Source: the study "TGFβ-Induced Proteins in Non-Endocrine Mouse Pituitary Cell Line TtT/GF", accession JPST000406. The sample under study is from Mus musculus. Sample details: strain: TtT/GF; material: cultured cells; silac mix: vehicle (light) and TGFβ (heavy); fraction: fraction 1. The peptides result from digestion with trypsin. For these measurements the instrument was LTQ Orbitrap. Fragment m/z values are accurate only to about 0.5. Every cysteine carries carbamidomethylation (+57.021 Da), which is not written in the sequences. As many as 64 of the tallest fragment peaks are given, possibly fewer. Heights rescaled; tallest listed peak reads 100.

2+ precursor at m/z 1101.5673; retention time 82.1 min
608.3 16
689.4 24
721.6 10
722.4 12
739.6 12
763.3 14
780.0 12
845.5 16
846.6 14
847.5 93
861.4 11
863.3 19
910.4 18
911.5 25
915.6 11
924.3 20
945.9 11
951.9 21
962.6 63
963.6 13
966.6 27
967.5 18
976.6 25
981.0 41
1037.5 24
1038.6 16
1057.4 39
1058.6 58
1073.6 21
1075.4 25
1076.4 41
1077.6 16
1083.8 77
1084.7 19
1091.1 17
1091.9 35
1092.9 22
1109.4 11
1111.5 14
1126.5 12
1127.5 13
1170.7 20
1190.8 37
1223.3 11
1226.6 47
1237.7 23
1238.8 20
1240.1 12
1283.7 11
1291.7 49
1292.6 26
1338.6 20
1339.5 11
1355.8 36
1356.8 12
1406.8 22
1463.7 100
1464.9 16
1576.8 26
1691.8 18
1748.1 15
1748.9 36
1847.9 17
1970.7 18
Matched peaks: {"y7+": 847.5, "y8+ +D": 962.6, "y10+ +VE": 1190.8, "y11+ +T": 1291.7, "y12+ +D": 1406.8, "y13+ +G": 1463.7, "y14+ +I": 1576.8, "y15+ +D": 1691.8, "y16+ +G": 1748.9, "y17+ +V": 1847.9, "y18++ +L": 981.0, "y19++ +I": 1037.5, "b7+": 739.6, "b9+ +GD": 911.5, "b13+": 1355.8, "y9-H2O+": 1073.6, "b7-H2O+": 721.6, "b13-NH3+": 1338.6, "y8+ isotope": 963.6, "y11+ isotope": 1292.6, "b13-NH3+ isotope": 1339.5, "b13+ isotope": 1356.8}
Match: QILVGDIGDTVEDPYTSFVK(+6)
Probability correct: 99%
Mods: a heavy SILAC label on K20
Calculated monoisotopic mass: 2201.1199 Da
Mass error: +0.1 ppm
Share of listed intensity explained: 44%
Backbone bonds with an ion: 12 of 19
From protein: Cofilin-2 (Cfl2, P45591)
Residues: 54-73
Stretches of unproven order: V11-E12, P14-K20